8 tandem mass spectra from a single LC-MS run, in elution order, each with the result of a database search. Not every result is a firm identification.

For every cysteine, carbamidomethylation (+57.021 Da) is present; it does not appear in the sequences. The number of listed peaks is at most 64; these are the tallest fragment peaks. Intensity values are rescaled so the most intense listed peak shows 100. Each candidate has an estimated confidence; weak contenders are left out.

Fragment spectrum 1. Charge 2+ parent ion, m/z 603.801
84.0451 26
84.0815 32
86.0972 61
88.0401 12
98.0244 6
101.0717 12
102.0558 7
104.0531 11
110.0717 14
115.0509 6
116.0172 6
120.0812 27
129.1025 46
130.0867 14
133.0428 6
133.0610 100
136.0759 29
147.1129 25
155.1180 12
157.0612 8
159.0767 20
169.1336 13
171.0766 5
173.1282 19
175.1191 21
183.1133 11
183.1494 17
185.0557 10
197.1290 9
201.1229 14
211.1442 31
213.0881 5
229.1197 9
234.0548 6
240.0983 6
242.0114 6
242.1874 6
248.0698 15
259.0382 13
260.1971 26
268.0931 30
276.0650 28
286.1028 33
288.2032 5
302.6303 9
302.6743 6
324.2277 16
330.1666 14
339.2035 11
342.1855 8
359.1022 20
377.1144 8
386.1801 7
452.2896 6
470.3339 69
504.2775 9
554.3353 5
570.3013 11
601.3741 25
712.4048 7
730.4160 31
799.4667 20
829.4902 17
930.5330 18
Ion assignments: 147.1129 is y1 +K, 260.1971 is y2 +L, 470.3339 is y4 +PL, 601.3741 is y5 +M, 730.4160 is y6 +E, 829.4902 is y7 +V, 930.5330 is y8 +T, 276.0650 is b2 +DC, 377.1144 is b3 +T, 129.1025 is y1-H2O, 130.0867 is y1-NH3, 242.1874 is y2-H2O, 712.4048 is y6-H2O, 359.1022 is b3-H2O, 88.0401 is a1, 248.0698 is a2, 324.2277 is internal PLL, 330.1666 is internal TVE, 342.1855 is internal MPL, 84.0451 is immonium E-H2O, 84.0815 is immonium K-NH3, 86.0972 is immonium L/I, 102.0558 is immonium E, 104.0531 is immonium M, 133.0428 is immonium C(cam)
Peptide call: DCTVEMPLLK selected as M+1
Certainty: 0.99
Matched intensity: 48%
Backbone bonds with an ion: 7 of 9
Organism: Echinococcus multilocularis

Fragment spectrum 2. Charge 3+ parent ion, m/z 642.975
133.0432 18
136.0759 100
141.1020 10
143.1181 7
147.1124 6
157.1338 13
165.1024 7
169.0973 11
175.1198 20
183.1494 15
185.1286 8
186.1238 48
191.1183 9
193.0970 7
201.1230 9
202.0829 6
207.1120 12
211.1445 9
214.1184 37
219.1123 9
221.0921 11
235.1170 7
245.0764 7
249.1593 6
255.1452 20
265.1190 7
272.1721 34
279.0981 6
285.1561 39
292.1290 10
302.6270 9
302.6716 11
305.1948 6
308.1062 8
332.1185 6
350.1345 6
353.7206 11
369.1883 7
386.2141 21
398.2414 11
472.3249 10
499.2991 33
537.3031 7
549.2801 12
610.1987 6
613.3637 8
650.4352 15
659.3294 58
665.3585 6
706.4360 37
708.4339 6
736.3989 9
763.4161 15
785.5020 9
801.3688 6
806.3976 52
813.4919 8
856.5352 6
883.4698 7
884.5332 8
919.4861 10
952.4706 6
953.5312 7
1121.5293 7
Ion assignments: 175.1198 is y1 +R, 272.1721 is y2 +P, 386.2141 is y3 +N, 499.2991 is y4 +L, 659.3294 is y5 +C, 806.3976 is y6 +F, 919.4861 is y7 +L, 1121.5293 is y9 +SD, 214.1184 is b2 +NV, 285.1561 is b3 +A, 398.2414 is b4 +I, 255.1452 is y2-NH3, 369.1883 is y3-NH3, 186.1238 is a2, 157.1338 is internal AI-CO, 185.1286 is internal AI, 245.0764 is internal DE, 279.0981 is internal YD, 308.1062 is internal FC, 133.0432 is immonium C(cam), 136.0759 is immonium Y
Peptide call: NVAIYDESDLFCLNPR selected as M+1
Certainty: 0.99
Matched intensity: 59%
Backbone bonds with an ion: 11 of 15
Organism: Echinococcus multilocularis

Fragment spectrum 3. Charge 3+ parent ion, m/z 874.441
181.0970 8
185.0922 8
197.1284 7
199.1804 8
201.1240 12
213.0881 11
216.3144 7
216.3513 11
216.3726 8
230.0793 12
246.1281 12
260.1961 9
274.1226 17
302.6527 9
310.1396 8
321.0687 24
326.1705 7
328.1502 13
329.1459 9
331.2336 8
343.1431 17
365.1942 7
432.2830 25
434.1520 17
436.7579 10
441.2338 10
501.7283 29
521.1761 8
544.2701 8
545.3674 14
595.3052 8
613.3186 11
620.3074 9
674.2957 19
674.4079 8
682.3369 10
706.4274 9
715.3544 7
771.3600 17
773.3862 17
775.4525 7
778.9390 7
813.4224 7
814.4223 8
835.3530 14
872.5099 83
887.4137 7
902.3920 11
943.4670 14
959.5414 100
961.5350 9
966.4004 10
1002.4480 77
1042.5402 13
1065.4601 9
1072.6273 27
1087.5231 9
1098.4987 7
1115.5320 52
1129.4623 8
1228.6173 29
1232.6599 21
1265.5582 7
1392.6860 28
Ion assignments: 260.1961 is y2 +LK, 331.2336 is y3 +A, 432.2830 is y4 +T, 545.3674 is y5 +I, 674.4079 is y6 +E, 775.4525 is y7 +T, 872.5099 is y8 +P, 436.7579 is y8++, 959.5414 is y9 +S, 1072.6273 is y10 +L, 1232.6599 is y11 +C, 1392.6860 is y12 +C, 773.3862 is b9, 887.4137 is b10 +N, 1002.4480 is b11 +D, 501.7283 is b11++, 1115.5320 is b12 +I, 1228.6173 is b13 +I, 329.1459 is b8-NH3++, 1098.4987 is b12-NH3, 185.0922 is internal SP, 201.1240 is internal LS, 230.0793 is internal ND, 246.1281 is internal IC-CO, 274.1226 is internal IC, 310.1396 is internal PTE-H2O, 321.0687 is internal CC, 328.1502 is internal PTE, 434.1520 is internal ICC, 441.2338 is internal PTEI, 613.3186 is internal PTEITA
Peptide call: KTGSAGGDVNDIICCLSPTEITALK selected as M+1
Certainty: 0.99
Matched intensity: 69%
Backbone bonds with an ion: 15 of 24
Organism: Echinococcus multilocularis

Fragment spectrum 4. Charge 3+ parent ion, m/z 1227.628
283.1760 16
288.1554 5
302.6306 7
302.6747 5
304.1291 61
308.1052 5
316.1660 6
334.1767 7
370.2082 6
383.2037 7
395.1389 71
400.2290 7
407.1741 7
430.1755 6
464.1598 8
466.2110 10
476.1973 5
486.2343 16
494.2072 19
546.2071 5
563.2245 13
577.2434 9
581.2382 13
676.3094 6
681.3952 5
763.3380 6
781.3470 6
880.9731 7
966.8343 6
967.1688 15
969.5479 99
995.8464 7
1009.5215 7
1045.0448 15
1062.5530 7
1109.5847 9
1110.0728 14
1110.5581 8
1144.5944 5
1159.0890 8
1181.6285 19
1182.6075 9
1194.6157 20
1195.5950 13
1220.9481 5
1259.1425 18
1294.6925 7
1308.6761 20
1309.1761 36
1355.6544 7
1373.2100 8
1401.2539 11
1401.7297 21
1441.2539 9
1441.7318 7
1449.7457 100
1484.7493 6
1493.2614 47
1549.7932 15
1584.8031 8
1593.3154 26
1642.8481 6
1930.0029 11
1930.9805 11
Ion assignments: 400.2290 is y4, 969.5479 is y10, 1181.6285 is y12 +PD, 1294.6925 is y13 +L, 880.9731 is y16++ +FYR, 1009.5215 is y18++ +QE, 1045.0448 is y19++ +A, 1109.5847 is y20++ +E, 1159.0890 is y21++ +V, 1194.6157 is y22++ +A, 1259.1425 is y23++ +E, 1308.6761 is y24++ +V, 1401.2539 is y26++ +GK, 1449.7457 is y27++ +P, 1493.2614 is y28++ +S, 1549.7932 is y29++ +L, 1593.3154 is y30++ +S, 1642.8481 is y31++ +V, 395.1389 is b3 +SCF, 494.2072 is b4 +V, 581.2382 is b5 +S, 781.3470 is b7 +LS, 1355.6544 is b24++, 383.2037 is y4-NH3, 1441.2539 is y27-NH3++, 1484.7493 is y28-NH3++, 1584.8031 is y30-NH3++, 476.1973 is b4-H2O, 563.2245 is b5-H2O, 676.3094 is b6-H2O, 763.3380 is b7-H2O, 1144.5944 is b11-H2O, 466.2110 is a4, 1220.9481 is parent-H2O+++, 283.1760 is internal PGK, 288.1554 is internal SLS, 308.1052 is internal CF, 316.1660 is internal FVS-H2O, 334.1767 is internal FVS, 370.2082 is internal SPGK, 407.1741 is internal CFV, 1309.1761 is y24++ 13C
Peptide call: SCFVSLSPGKVEAVEAQEFYRLPDGSALQIGPAR selected as M+2
Certainty: 0.99
Matched intensity: 74%
Backbone bonds with an ion: 18 of 33
Organism: Echinococcus multilocularis

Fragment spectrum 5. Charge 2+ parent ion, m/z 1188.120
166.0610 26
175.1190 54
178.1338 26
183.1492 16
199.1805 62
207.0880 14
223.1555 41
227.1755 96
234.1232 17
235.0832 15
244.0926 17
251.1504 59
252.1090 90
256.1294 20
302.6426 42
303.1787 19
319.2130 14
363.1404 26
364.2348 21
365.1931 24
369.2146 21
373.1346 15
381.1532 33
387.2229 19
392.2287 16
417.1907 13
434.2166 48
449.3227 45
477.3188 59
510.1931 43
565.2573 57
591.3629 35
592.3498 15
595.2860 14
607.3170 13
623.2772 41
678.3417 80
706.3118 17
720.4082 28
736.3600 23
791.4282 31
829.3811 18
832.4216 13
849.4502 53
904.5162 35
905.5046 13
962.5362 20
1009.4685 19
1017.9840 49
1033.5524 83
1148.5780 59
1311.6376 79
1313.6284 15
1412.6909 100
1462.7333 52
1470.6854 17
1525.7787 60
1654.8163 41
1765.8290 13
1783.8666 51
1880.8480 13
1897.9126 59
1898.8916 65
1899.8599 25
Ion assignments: 175.1190 is y1 +R, 303.1787 is y2 +Q, 434.2166 is y3 +M, 565.2573 is y4 +M, 678.3417 is y5 +L, 791.4282 is y6 +I, 904.5162 is y7 +L, 1033.5524 is y8 +E, 1148.5780 is y9 +D, 1311.6376 is y10 +Y, 1412.6909 is y11 +T, 1525.7787 is y12 +L, 1654.8163 is y13 +E, 1783.8666 is y14 +E, 1897.9126 is y15 +N, 1017.9840 is y16++ +H, 227.1755 is b2 +IL, 477.3188 is b4 +IH, 591.3629 is b5 +N, 720.4082 is b6 +E, 849.4502 is b7 +E, 962.5362 is b8 +L, 417.1907 is y3-NH3, 1765.8290 is y14-H2O, 1009.4685 is y16-NH3++, 832.4216 is b7-NH3, 199.1805 is a2, 449.3227 is a4, 223.1555 is internal IH-CO, 244.0926 is internal NE, 251.1504 is internal IH, 252.1090 is internal HN, 363.1404 is internal HNE-H2O, 364.2348 is internal LIH, 365.1931 is internal IHN, 373.1346 is internal NEE, 381.1532 is internal HNE, 510.1931 is internal HNEE
Peptide call: ILIHNEELTYDELILMMQR selected as M+1
Certainty: 0.90
Matched intensity: 75%
Backbone bonds with an ion: 17 of 18
Organism: Echinococcus multilocularis

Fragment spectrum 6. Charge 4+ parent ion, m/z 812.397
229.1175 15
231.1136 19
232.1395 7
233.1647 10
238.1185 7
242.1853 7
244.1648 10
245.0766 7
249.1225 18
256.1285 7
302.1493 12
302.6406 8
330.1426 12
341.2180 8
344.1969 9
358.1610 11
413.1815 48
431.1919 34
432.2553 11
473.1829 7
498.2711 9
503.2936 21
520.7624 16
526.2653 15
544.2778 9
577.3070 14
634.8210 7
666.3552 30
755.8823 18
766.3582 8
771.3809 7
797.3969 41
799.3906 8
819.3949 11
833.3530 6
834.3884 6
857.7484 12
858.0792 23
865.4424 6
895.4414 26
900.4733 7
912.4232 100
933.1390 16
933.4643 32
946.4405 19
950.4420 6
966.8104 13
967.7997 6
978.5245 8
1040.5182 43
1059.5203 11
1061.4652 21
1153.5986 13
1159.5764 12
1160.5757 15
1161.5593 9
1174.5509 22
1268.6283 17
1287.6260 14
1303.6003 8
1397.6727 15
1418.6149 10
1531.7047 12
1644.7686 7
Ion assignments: 232.1395 is y2 +GR, 432.2553 is y4 +SL, 503.2936 is y5 +A, 666.3552 is y6 +Y, 797.3969 is y7 +M, 912.4232 is y8 +D, 1040.5182 is y9 +K, 520.7624 is y9++, 1153.5986 is y10 +L, 577.3070 is y10++, 1268.6283 is y11 +D, 634.8210 is y11++, 1397.6727 is y12 +E, 755.8823 is y13++ +I, 933.4643 is y24+++, 330.1426 is b3-H2O, 431.1919 is b4-H2O, 544.2778 is b5-H2O, 229.1175 is internal ID, 231.1136 is internal FT-H2O, 242.1853 is internal LK, 245.0766 is internal ED, 249.1225 is internal FT, 358.1610 is internal DIE
Peptide call: EAFTLIDQN[+0.9840]RDGFIDIEDLKDMYASLGR
Certainty: 0.60
Alternatives: EAFTLIDQNRDGFIDIEDLKDMYASLGR selected as M+1, 0.15; EAFTLIDQ[+0.9840]NRDGFIDIEDLKDMYASLGR, 0.15
Organism: Echinococcus multilocularis

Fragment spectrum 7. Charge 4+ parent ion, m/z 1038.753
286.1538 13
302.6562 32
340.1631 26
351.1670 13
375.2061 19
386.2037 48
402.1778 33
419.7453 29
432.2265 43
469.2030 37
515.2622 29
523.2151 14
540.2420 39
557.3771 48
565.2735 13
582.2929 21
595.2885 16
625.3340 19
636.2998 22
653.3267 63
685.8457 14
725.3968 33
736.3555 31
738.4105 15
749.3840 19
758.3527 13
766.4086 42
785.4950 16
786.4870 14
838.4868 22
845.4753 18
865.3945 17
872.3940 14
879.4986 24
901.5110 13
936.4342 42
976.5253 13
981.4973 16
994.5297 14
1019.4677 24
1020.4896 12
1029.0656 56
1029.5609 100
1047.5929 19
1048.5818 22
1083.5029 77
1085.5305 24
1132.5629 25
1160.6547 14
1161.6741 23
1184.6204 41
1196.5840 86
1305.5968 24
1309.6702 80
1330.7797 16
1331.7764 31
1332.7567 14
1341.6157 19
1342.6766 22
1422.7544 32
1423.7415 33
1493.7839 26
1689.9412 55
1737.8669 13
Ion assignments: 375.2061 is y3 +PMK, 432.2265 is y4 +G, 595.2885 is y5 +Y, 758.3527 is y6 +Y, 872.3940 is y7 +N, 1019.4677 is y8 +F, 1132.5629 is y9 +L, 1342.6766 is y11 +PI, 1305.5968 is y23++, 402.1778 is b3 +THY, 515.2622 is b4 +L, 725.3968 is b6 +PL, 838.4868 is b7 +L, 419.7453 is b7++, 1085.5305 is b9 +SC, 1184.6204 is b10 +V, 685.8457 is b11++ +W
Peptide call: THYLPLLSCVWVAPNSVLGAGHDCCPILFNYYGPMK selected as M+2
Certainty: 0.85
Matched intensity: 23%
Backbone bonds with an ion: 16 of 35
Organism: Echinococcus multilocularis

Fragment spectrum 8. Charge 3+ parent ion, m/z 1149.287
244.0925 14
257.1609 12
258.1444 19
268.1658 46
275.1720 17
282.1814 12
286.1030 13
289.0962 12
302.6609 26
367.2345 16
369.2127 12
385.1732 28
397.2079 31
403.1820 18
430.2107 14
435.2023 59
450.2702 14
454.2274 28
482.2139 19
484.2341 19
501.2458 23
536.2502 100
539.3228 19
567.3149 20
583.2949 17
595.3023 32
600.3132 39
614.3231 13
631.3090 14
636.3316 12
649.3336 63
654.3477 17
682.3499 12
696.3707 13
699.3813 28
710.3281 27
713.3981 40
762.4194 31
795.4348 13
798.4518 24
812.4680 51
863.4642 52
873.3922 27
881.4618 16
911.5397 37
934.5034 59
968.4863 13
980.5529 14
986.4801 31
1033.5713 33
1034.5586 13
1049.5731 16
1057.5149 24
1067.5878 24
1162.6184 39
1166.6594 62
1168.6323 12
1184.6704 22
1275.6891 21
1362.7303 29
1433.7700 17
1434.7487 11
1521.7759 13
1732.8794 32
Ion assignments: 275.1720 is y2 +QK, 435.2023 is y3 +C, 536.2502 is y4 +T, 649.3336 is y5 +L, 762.4194 is y6 +L, 863.4642 is y7 +T, 934.5034 is y8 +A, 1033.5713 is y9 +V, 1162.6184 is y10 +E, 1275.6891 is y11 +L, 1362.7303 is y12 +S, 1433.7700 is y13 +A, 282.1814 is b3 +LPA, 713.3981 is b7, 812.4680 is b8 +V, 911.5397 is b9 +V, 1184.6704 is b12 +SSV, 257.1609 is y2-H2O, 258.1444 is y2-NH3, 696.3707 is b7-NH3, 795.4348 is b8-NH3, 980.5529 is b10-H2O, 1067.5878 is b11-H2O, 1166.6594 is b12-H2O, 244.0925 is internal GEG, 268.1658 is internal PIG, 289.0962 is internal CQ, 367.2345 is internal VPIG, 397.2079 is internal PIGE, 430.2107 is internal PAFN, 454.2274 is internal PIGEG, 501.2458 is internal PAFNA, 567.3149 is internal PIGEGL, 600.3132 is internal PAFNAV
Peptide call: LPAFNAVVVSSVPIGEGLSSSASLEVATLLTCQK selected as M+1
Certainty: 0.99
Matched intensity: 65%
Backbone bonds with an ion: 17 of 33
Organism: Echinococcus multilocularis

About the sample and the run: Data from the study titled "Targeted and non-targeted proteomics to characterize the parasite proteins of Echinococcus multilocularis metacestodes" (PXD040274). Sample source (organism): Echinococcus multilocularis. Recorded for this sample: material: metacestode vesicle tissue; method: nanoLC C18, Q Exactive, data-dependent label-free. Protease: trypsin. The technique used to fragment the peptides was HCD.